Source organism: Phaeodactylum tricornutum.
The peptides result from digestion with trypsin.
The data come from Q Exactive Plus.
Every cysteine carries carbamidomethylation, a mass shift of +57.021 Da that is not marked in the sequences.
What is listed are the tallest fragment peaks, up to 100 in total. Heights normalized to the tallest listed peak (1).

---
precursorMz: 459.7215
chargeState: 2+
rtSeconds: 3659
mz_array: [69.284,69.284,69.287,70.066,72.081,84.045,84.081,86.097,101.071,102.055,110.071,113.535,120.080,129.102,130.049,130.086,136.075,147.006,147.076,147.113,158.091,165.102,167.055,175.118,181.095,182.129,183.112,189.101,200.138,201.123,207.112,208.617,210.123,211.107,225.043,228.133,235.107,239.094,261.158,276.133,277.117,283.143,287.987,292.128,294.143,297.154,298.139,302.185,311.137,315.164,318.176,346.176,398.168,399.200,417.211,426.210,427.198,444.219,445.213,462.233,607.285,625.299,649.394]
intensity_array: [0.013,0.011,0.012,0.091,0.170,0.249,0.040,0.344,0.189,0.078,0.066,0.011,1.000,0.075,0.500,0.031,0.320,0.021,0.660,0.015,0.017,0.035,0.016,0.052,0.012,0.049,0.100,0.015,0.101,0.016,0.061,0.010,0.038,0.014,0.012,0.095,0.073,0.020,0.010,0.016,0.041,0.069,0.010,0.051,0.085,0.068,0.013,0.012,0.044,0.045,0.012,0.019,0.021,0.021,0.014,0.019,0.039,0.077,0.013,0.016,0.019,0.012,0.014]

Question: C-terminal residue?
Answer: Glutamine, symbol Q.

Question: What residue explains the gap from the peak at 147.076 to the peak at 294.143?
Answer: The spacing of 147.067 matches phenylalanine (F), whose residue mass is 147.068.

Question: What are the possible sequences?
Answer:
  QVSFYFQ (confidence 0.98)

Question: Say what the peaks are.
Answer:
147.08: y1
294.14: y2
228.13: b2
315.16: b3
462.23: b4
625.30: b5
130.05: y1-NH3
276.13: y2-H2O
277.12: y2-NH3
210.12: b2-H2O
211.11: b2-NH3
297.15: b3-H2O
298.14: b3-NH3
444.22: b4-H2O
607.29: b5-H2O
101.07: a1
200.14: a2
207.11: int(SF-CO)
235.11: int(SF)
283.14: int(FY-CO)
311.14: int(FY)
398.17: int(SFY)
72.08: imm. V
84.05: imm. Q-NH3
120.08: imm. F
136.08: imm. Y

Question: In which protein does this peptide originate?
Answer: 40S ribosomal protein S7 (PTTT1_LOCUS36944, A0A8J9T8U1), residues 171 to 177; number of other genes with the same peptide: 1.

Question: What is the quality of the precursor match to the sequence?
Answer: Taking 459.7214 as the calculated m/z, the error equals +0.1 ppm.